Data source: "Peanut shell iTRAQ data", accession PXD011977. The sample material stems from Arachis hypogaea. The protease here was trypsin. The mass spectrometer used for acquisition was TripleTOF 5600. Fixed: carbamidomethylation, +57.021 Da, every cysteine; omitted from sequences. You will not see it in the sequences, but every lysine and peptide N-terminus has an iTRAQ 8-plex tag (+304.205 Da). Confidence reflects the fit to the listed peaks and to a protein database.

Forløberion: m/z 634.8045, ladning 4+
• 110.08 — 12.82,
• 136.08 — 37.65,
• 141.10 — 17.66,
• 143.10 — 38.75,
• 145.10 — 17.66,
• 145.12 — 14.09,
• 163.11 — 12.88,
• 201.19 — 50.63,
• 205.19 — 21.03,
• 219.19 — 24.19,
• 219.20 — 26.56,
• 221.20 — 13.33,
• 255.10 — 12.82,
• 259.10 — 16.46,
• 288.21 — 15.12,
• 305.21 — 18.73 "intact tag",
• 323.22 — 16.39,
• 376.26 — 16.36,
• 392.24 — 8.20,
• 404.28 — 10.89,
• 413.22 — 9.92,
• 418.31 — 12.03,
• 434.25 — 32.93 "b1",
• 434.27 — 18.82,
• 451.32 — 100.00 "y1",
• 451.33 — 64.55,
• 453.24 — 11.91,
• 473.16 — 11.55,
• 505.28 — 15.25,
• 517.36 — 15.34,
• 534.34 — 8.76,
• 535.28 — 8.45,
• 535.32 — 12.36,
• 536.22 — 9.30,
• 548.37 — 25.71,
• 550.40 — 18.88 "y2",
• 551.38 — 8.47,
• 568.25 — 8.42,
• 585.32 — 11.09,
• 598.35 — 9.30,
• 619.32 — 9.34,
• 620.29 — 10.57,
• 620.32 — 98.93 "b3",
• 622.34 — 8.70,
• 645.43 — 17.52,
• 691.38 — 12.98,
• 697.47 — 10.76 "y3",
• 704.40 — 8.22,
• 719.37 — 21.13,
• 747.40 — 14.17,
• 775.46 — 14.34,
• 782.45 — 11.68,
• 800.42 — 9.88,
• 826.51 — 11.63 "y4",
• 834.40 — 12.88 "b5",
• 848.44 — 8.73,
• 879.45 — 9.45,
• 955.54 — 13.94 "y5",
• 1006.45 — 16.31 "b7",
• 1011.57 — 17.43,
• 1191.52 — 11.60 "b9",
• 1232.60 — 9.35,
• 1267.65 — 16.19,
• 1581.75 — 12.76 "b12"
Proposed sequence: EADVDGDGQINYEEFVK [confident, 99%]
Precursor mass error: -27.6 ppm; Explained intensity: 30%; Cleavages seen: 10 of 16; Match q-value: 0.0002; Order taken from the database: A2-D3, V4-D5, G6-D7, G8-Q9, I10-Y12